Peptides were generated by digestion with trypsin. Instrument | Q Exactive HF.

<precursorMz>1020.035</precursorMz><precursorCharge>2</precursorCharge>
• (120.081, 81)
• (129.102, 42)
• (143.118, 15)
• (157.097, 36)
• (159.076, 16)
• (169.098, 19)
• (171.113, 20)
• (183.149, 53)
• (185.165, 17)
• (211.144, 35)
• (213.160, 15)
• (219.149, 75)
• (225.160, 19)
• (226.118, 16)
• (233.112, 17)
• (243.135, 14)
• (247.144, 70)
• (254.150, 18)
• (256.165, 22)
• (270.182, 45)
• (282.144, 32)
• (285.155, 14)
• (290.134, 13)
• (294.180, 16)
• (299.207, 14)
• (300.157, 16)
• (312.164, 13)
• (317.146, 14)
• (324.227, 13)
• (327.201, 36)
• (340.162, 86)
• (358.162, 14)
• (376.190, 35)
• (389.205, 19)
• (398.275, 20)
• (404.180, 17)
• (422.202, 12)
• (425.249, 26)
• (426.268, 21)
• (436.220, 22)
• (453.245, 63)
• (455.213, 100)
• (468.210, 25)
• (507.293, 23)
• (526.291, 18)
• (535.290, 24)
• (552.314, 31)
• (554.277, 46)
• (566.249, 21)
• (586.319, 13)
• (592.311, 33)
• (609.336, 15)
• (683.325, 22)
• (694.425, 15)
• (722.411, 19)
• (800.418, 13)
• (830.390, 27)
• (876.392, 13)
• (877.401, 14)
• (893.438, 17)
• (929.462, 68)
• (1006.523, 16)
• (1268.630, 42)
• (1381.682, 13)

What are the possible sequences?
FVEPIEDVPAGNIVGLVGVD
Posterior probability: 99%

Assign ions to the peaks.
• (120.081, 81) [imm(F)]
• (129.102, 42) [n/a]
• (143.118, 15) [n/a]
• (157.097, 36) [n/a]
• (159.076, 16) [n/a]
• (169.098, 19) [n/a]
• (171.113, 20) [n/a]
• (183.149, 53) [n/a]
• (185.165, 17) [n/a]
• (211.144, 35) [n/a]
• (213.160, 15) [n/a]
• (219.149, 75) [a2]
• (225.160, 19) [n/a]
• (226.118, 16) [internal PAG]
• (233.112, 17) [y2]
• (243.135, 14) [n/a]
• (247.144, 70) [b2]
• (254.150, 18) [n/a]
• (256.165, 22) [internal VGV]
• (270.182, 45) [internal IVG]
• (282.144, 32) [n/a]
• (285.155, 14) [internal GNI]
• (290.134, 13) [y3]
• (294.180, 16) [n/a]
• (299.207, 14) [n/a]
• (300.157, 16) [n/a]
• (312.164, 13) [n/a]
• (317.146, 14) [n/a]
• (324.227, 13) [n/a]
• (327.201, 36) [internal NIV]
• (340.162, 86) [internal PAGN]
• (358.162, 14) [internal IED]
• (376.190, 35) [b3]
• (389.205, 19) [y4]
• (398.275, 20) [n/a]
• (404.180, 17) [n/a]
• (422.202, 12) [n/a]
• (425.249, 26) [n/a]
• (426.268, 21) [n/a]
• (436.220, 22) [n/a]
• (453.245, 63) [internal PAGNI]
• (455.213, 100) [internal PIED]
• (468.210, 25) [n/a]
• (507.293, 23) [n/a]
• (526.291, 18) [n/a]
• (535.290, 24) [n/a]
• (552.314, 31) [internal PAGNIV]
• (554.277, 46) [n/a]
• (566.249, 21) [n/a]
• (586.319, 13) [b5]
• (592.311, 33) [n/a]
• (609.336, 15) [n/a]
• (683.325, 22) [n/a]
• (694.425, 15) [n/a]
• (722.411, 19) [n/a]
• (800.418, 13) [n/a]
• (830.390, 27) [b7]
• (876.392, 13) [n/a]
• (877.401, 14) [n/a]
• (893.438, 17) [n/a]
• (929.462, 68) [b8]
• (1006.523, 16) [n/a]
• (1268.630, 42) [b12]
• (1381.682, 13) [b13]

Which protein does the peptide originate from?
Elongation factor 2 (CAN33_007575, A0A505I712, Aspergillus niger), residues 488 to 507 (not unique: other genes encoding it, 7).

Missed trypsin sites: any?
No, none.

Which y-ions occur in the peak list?
y2, y3 and y4.